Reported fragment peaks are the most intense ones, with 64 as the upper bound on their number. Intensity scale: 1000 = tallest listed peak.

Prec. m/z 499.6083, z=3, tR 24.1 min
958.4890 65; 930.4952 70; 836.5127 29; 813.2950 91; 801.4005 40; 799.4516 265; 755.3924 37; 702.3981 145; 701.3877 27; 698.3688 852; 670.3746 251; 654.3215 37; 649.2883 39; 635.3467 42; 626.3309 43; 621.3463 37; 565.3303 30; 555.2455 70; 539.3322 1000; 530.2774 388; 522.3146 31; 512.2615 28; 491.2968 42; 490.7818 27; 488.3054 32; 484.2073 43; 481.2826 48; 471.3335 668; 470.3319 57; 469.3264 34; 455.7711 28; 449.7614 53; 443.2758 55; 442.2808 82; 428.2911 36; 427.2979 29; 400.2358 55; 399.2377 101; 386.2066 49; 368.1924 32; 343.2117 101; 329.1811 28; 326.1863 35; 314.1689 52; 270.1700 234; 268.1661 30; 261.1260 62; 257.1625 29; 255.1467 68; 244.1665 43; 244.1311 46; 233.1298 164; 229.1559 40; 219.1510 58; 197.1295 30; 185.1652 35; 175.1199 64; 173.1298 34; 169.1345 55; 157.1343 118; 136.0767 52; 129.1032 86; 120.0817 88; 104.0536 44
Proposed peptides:
1) RLEMPAPYPVAPR (99%)
Elemental formula: C68H109N19O17S; Intensity explained: 63%; Backbone bonds with an ion: 9 of 12; Precursor neutral mass: 1495.803 Da; Residues whose order the peaks leave open: R1-E3, A11-P12
Annotation: y5 (539.3322), b6 (698.3688), b4 (530.2774), y7 (799.4516), a6 (670.3746), y5 2+ (270.1700), int PY-CO (233.1298), y6 (702.3981), y3 (343.2117), b3 (399.2377), y4 (442.2808), a8 (930.4952), y2-NH3 (255.1467), b8 (958.4890), y1 (175.1199), int PY (261.1260), int PV-CO (169.1345), immonium Y (136.0767), b5 2+ (314.1689), immonium M (104.0536), y3-NH3 (326.1863), int PV (197.1295), int PVA (268.1661)

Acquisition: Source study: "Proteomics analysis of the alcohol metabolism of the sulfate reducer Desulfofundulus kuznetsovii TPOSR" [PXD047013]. Source species: Desulfofundulus sp. TPOSR. Experimental condition: strain: TPOSR (DSM 110707); genome: GCF_011393055.1; material: cells; treatment: methanol (20 mM) as electron donor; time: mid-exponential phase. The digesting enzyme was trypsin. Spectra from Orbitrap Exploris 480, fragmentation method HCD.